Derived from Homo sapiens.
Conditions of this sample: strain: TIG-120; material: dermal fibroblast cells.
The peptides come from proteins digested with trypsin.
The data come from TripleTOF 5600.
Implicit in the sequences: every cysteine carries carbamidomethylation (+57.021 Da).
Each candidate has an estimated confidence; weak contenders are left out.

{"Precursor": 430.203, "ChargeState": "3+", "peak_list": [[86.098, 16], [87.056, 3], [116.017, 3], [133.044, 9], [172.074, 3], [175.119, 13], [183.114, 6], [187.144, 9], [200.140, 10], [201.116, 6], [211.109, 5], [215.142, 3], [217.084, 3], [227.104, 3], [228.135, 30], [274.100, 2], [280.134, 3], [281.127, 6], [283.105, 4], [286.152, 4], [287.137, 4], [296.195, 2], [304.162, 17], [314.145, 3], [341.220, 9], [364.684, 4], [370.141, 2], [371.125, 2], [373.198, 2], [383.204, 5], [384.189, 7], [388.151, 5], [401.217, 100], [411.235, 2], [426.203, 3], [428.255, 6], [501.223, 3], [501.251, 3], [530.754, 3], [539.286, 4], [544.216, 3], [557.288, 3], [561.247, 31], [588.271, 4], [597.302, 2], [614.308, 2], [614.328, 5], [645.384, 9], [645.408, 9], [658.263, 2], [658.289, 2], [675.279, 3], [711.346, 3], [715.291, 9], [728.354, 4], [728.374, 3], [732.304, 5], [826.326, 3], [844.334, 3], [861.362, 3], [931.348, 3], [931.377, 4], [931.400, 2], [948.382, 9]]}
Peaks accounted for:
401.217: y3
561.247: y4
228.135: b2
304.162: y2
86.098: imm(L/I)
175.119: y1
200.140: a2
715.291: y6-NH3
133.044: imm(C(cam))
948.382: y8
341.220: b3
384.189: y3-NH3
428.255: b4
281.127: y4++
211.109: b2-NH3
732.304: y6
383.204: y3-H2O
286.152: y2-H2O
539.286: b5-H2O
728.354: b7
588.271: y10++
287.137: y2-NH3
87.056: imm(N)
675.279: y5
931.348: y8-NH3
557.288: b5
844.334: y7-NH3
217.084: int SE
861.362: y7
544.216: y4-NH3
227.104: int PE
614.308: b6
658.263: y5-NH3
Top hit: INISEGNCPER (prob. 99%)
Formula: C51H85N17O20S | Calculated monoisotopic mass: 1287.5877 Da | Matched intensity: 75% | Bond coverage: 10 of 10 | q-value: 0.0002 | Measured neutral mass: 1287.587 Da